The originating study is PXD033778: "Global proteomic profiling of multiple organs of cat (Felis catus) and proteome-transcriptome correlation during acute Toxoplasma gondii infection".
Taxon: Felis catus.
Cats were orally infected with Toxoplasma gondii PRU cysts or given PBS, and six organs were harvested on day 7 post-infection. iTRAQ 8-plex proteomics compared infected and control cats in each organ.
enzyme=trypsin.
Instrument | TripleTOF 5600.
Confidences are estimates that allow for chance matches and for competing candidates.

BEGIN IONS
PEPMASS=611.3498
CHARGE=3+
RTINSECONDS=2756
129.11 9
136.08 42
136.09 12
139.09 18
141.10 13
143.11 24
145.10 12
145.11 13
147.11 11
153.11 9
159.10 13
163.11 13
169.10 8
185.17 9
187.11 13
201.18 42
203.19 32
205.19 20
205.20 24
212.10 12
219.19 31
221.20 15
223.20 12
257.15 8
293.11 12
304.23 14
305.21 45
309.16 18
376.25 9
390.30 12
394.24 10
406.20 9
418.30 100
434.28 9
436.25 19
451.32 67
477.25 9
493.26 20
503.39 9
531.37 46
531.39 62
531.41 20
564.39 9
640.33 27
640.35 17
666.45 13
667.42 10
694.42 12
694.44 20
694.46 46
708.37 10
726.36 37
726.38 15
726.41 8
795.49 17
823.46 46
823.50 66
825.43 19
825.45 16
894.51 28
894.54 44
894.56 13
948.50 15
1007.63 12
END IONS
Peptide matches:
1. [+304.2054]-LLYEALVDC[+57.0215]K[+304.2054] (near certain)
Modified residues: an iTRAQ 8-plex tag on the N-terminus, carbamidomethylation on C9 and an iTRAQ 8-plex tag on K10 | Chemical formula: C69[13C]14H138N18[15N]2O23S | Error: -5.4 ppm | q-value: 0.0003 | Neutral mass: 1831.028 Da | Stretches of unproven order: D8-C9
Peak labels:
Imm-Y	136.08
a1	390.30
b1	418.30
y1	451.32
a2	503.39
b2	531.39
a3	666.45
b3	694.44
y3-H2O	708.37
y3	726.38
a4	795.49
b4	823.50
y4	825.45
b5	894.51
b6	1007.63